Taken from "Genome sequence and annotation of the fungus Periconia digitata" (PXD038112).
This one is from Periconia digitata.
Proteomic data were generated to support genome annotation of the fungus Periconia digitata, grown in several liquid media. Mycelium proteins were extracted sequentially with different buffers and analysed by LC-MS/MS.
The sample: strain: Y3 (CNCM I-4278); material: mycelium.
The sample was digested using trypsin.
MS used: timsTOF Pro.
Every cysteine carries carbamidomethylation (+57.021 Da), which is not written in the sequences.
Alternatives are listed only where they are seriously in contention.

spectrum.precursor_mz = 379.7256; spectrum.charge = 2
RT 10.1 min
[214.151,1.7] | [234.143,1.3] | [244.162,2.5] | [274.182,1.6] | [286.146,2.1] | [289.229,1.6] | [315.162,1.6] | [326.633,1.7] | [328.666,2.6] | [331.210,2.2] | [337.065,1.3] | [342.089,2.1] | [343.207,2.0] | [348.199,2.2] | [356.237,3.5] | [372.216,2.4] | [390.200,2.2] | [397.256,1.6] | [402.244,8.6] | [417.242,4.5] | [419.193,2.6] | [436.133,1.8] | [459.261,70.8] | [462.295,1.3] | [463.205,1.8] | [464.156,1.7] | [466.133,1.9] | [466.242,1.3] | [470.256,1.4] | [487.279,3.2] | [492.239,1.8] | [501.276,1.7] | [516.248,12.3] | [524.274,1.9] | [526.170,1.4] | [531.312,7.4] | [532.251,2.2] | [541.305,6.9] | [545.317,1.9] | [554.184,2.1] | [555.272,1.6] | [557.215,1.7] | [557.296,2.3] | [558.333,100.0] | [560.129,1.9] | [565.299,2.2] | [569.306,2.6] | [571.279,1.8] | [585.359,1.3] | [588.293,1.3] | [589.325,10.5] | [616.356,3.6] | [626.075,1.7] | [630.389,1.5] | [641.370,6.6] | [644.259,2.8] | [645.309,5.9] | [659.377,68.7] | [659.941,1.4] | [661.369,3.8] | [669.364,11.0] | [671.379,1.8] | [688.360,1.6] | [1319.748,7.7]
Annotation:
m/z 274.18: y2 +VR
m/z 331.21: y3 +G
m/z 402.24: y4 +A
m/z 459.26: y5 +G
m/z 558.33: y6 +V
m/z 659.38: y7 +T
m/z 541.31: y6-NH3
m/z 641.37: y7-H2O
Putative peptide: VTVGAGVR, probability 99%
Elemental formula: C32H59N11O10 | Calculated monoisotopic mass: 757.4446 Da | Mass error: -10.5 ppm | Cleavages seen: 6 of 7 | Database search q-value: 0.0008 | Stretches of unproven order: V7-R8